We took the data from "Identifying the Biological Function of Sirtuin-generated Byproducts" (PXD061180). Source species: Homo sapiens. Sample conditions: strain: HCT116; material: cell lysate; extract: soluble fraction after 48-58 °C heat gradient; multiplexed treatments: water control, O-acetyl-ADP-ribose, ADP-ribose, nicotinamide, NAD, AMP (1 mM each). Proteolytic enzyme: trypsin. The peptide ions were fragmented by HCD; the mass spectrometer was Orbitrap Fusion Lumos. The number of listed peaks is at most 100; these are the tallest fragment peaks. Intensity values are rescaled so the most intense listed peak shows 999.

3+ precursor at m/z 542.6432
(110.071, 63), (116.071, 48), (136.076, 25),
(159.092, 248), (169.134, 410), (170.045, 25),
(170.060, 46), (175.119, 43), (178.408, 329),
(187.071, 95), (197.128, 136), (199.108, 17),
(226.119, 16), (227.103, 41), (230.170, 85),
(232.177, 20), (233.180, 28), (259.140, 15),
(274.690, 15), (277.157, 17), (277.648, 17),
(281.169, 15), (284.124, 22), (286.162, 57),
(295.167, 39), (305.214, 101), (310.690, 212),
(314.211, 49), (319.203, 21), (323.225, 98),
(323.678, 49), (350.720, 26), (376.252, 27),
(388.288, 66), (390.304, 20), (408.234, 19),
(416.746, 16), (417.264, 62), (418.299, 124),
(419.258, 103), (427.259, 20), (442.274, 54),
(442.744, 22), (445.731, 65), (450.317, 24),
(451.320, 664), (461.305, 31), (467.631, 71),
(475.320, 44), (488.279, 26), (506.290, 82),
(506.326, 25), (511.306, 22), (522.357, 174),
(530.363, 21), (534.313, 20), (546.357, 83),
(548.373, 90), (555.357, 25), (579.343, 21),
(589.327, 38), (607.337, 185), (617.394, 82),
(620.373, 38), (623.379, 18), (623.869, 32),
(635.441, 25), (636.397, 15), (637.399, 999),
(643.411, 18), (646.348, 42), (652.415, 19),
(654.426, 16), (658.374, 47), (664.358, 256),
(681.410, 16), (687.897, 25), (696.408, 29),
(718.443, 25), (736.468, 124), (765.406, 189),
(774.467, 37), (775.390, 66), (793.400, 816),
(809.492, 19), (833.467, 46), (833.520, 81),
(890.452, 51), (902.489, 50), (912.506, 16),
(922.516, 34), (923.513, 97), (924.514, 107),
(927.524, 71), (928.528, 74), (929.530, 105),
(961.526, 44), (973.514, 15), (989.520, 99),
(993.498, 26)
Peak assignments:
m/z 159.09: immonium W
m/z 169.13: internal-PV-CO
m/z 187.07: internal-GE
m/z 197.13: internal-PV
m/z 199.11: internal-EP-CO
m/z 227.10: internal-EP
m/z 284.12: internal-GEP
m/z 305.21: tag ion
m/z 310.69: y2-NH3²⁺
m/z 319.20: y2²⁺
m/z 417.26: y4²⁺
m/z 419.26: b1
m/z 451.32: y1
m/z 488.28: b2-H2O
m/z 506.29: b2
m/z 579.34: a3
m/z 589.33: b3-H2O
m/z 607.34: b3
m/z 620.37: y2-NH3
m/z 637.40: y2
m/z 646.35: b4-H2O
m/z 664.36: b4
m/z 736.47: y3
m/z 765.41: a5
m/z 775.39: b5-H2O
m/z 793.40: b5
m/z 833.52: y4
m/z 890.45: b6
m/z 961.53: a7
m/z 989.52: b7
First choice: [TMTpro]-NSTGEPVWK[TMTpro]
Assignment confidence: near certain, 99%
Modifications: a TMTpro tag on the N-terminus and a TMTpro tag on K9
Elemental formula: C61[13C]14H118N14[15N]4O21
Calculated mass: 1624.9070 Da
Precursor mass error: +0.5 ppm
Intensity explained: 62%
Bond coverage: 8 of 8
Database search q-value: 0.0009
Protein: Sec1 family domain-containing protein 1 (SCFD1, Q8WVM8)
Order taken from the database: none